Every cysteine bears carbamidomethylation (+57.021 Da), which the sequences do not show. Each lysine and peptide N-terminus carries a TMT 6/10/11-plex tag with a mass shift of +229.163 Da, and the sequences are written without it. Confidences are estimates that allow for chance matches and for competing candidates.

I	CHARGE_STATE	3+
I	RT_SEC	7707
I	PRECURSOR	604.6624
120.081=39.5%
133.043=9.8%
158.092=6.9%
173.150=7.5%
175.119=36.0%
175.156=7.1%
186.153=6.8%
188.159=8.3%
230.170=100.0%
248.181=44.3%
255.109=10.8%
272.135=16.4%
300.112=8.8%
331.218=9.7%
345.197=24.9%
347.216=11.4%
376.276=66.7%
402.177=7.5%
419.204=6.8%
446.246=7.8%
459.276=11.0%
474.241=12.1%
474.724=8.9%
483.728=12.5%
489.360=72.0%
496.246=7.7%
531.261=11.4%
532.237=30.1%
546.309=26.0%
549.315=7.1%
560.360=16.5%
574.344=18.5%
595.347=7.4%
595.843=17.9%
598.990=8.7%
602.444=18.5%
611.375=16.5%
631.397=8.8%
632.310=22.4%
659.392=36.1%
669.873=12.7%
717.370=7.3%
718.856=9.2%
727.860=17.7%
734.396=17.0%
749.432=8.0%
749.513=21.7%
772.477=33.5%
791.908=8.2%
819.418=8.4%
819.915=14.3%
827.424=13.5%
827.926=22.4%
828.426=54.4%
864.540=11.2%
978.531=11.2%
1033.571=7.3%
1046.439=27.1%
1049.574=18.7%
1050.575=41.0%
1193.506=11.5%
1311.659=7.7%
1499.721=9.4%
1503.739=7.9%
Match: DEGTCRDFILK
Probability correct: 0.99
Not ruled out: none
Modified residues: only the fixed ones
Calculated monoisotopic mass: 1810.9653 Da
Explained intensity: 46%
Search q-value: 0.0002
From protein: Collagen alpha-3(VI) chain (COL6A3, P12111)
Organism: Homo sapiens
Order not fixed by the main ion series: C5-R6
Interpreted peaks:
* 230.17 = cleaved tag
* 489.36 = y2
* 376.28 = y1
* 120.08 = imm(F)
* 532.24 = b7^2+
* 1046.44 = b7-17
* 345.20 = b1
* 632.31 = b4
* 749.51 = y4
* 602.44 = y3
* 734.40 = y10^2+
* 669.87 = y9^2+
* 474.24 = b2
* 1193.51 = b8-17
* 531.26 = b3
* 864.54 = y5
* 133.04 = imm(C(cam))
* 718.86 = b10^2+
* 474.72 = b6^2+
* 598.99 = precursor-17^3+
* 446.25 = a2
* 419.20 = RDF internal

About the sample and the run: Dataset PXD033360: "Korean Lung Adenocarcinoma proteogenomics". Material from Homo sapiens was analysed. Recorded for this sample: material: lung tissue; clinical group: never-smoker lung adenocarcinoma without EGFR or ALK alteration; extract: tryptic peptides, high-pH reversed-phase fraction, global proteome; fraction: 10. Protease: trypsin. Spectra were recorded on Q Exactive using HCD fragmentation.